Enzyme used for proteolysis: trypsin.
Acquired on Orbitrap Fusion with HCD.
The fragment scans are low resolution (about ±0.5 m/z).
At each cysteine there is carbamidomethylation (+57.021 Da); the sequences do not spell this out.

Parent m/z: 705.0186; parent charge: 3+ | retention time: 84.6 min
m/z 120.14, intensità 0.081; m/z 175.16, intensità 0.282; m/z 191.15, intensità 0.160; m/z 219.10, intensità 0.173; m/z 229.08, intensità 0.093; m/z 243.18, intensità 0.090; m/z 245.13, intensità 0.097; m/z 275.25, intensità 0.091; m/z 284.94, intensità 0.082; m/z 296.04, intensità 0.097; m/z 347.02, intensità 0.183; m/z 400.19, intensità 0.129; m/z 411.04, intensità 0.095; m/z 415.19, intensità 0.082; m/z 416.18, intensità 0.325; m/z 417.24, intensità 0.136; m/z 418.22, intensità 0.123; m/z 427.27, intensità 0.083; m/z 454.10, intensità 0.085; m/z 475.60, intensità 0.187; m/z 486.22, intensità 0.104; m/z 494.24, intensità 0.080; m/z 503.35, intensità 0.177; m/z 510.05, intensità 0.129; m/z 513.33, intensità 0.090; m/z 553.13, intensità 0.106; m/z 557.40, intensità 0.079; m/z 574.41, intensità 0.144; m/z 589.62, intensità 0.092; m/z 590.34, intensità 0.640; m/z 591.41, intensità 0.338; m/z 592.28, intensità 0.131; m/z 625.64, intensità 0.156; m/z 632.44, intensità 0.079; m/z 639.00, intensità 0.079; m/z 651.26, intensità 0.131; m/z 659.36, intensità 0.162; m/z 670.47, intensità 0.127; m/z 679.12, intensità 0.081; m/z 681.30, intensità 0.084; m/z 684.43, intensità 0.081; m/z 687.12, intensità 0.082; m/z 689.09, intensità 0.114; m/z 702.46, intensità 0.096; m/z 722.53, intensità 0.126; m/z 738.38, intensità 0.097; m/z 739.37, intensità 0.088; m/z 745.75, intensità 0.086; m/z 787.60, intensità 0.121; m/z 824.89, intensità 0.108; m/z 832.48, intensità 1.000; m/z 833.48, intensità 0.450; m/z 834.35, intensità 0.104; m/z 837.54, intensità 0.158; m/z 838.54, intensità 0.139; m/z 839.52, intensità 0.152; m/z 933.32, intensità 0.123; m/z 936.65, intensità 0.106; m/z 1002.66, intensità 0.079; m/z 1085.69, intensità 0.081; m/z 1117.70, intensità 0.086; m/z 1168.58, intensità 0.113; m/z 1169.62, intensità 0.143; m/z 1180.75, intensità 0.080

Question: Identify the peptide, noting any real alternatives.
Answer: AFQYDIVCNGIELSSGAIR (confidence 0.99)

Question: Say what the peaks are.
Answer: imm F at 120.14, y1 at 175.16, a2 at 191.15, b2 at 219.10, b3 at 347.02, y4 at 416.18, y5-NH3 at 486.22, y5 at 503.35, y6 at 590.34, b11-H2O++ at 632.44, y12++ at 639.00, b6 at 738.38, y8 at 832.48, y8 iso1 at 833.48, b7 at 837.54, y10 at 1002.66, b10 at 1168.58

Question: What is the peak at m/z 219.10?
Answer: mz=219.10; ion=b2; description=the first 2 residues (AF), charge 1+